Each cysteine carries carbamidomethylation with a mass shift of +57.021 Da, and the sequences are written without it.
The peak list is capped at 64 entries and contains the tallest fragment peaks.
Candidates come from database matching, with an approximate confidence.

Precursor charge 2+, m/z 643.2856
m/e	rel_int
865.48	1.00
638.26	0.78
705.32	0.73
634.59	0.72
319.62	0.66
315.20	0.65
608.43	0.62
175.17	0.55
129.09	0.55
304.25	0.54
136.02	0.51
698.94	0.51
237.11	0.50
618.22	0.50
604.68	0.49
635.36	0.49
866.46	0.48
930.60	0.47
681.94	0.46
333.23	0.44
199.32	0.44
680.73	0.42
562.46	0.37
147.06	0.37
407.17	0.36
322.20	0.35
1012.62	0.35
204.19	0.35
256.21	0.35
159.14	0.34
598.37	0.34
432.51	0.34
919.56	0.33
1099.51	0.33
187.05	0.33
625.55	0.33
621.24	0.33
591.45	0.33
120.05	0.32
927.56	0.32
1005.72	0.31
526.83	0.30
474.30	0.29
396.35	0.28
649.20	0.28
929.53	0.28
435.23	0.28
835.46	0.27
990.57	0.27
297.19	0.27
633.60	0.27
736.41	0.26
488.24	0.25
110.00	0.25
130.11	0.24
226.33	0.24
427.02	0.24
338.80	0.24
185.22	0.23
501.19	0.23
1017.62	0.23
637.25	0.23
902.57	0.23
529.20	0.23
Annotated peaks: {"y(1) +R": 175.17, "y(5)": 618.22, "y(6) +S": 705.32, "y(7) +C": 865.48, "y(8) +F": 1012.62, "y(9) +S": 1099.51, "b(2) +VS": 187.05, "b(3)-H2O": 256.21, "precursor-H2O^2": 634.59, "immonium F": 120.05, "y(7) M+1": 866.46}
Best match: VSSFCSGEAWR - near certain
PTMs: only the fixed ones
Elemental formula: C55H80N16O18S
Monoisotopic mass: 1284.5557 Da
Bond coverage: 6 of 10
Protein: CRAL/TRIO domain-containing protein (TGME49_297180, S8FEB8)
Residues: 274-284
Organism: Toxoplasma gondii
Neutral mass: 1284.557 Da
Order taken from the database: V1-S2, G7-W10

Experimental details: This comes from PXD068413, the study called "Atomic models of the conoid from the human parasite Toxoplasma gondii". Biological source: Toxoplasma gondii. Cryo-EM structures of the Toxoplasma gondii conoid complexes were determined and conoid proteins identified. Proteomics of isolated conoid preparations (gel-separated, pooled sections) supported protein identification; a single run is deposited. Protease used: trypsin. Acquired on Orbitrap Eclipse. Fragments were measured at unit resolution, so match them within 0.5 m/z.